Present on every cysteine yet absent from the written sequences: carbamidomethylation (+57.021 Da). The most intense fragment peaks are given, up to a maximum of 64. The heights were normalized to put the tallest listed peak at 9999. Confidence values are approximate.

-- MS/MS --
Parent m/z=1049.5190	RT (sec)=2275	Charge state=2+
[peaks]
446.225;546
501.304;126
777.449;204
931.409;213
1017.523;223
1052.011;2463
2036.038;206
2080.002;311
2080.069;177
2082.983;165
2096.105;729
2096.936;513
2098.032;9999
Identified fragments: 2098.032 is precursor; 446.225 is y(4); 1017.523 is precursor-CH4SO++; 777.449 is b(7); 501.304 is b(5)
Candidate sequences: {"KATSIYLNNWM(+15.99)SNIPDSK": "tentative, 60%", "something else": "tentative, 40%"}

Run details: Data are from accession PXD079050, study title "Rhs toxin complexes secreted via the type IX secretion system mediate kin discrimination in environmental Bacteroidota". The sample was sourced from Chryseobacterium nematophagum. Sample details: material: culture supernatant (secreted proteins); time: overnight culture; extract: TCA precipitation. Proteolysis was carried out with trypsin. Data were collected on timsTOF HT.